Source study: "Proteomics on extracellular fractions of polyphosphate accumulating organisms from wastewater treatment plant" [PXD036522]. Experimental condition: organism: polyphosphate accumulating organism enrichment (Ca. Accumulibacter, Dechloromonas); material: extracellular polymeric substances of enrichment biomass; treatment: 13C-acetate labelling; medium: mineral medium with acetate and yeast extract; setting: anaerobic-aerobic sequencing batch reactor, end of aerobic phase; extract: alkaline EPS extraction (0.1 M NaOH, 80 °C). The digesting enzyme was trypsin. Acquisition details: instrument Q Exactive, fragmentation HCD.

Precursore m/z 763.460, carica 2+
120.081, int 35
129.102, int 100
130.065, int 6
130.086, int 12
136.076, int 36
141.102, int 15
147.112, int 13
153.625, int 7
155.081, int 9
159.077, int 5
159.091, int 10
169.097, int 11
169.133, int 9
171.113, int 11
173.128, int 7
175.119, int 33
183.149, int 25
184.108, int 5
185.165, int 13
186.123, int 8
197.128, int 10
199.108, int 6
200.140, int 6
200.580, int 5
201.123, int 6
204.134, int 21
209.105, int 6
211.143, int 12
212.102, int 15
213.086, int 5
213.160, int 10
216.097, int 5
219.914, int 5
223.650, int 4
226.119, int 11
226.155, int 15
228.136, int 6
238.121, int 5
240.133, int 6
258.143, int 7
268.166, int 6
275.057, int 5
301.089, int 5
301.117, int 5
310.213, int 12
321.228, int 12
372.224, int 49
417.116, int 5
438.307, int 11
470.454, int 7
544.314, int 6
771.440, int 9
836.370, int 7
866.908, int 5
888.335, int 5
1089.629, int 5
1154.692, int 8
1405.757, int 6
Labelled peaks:
147.112	y1
204.134	y2
372.224	y4
544.314	y6
771.440	y9
226.155	b2
438.307	b4
1154.692	b12
129.102	y1-H2O
130.086	y1-NH3
186.123	y2-H2O
258.143	y3-NH3
321.228	b3-H2O
226.119	internal-PAG
228.136	internal-AGV
240.133	internal-APA
310.213	internal-PIV
120.081	immonium F
First choice: KPIVGFIAGVTAPAGK (prob. 90%)
Elemental formula: C72H120N18O18 | Calculated monoisotopic mass: 1524.9028 Da | Matched intensity: 49% | Backbone bonds with an ion: 7 of 15 | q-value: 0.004 | Measured neutral mass: 1524.905 Da | Order not fixed by the main ion series: K1-P2, I3-V4, G5-I7, A8-V10, T11-A12, P13-A14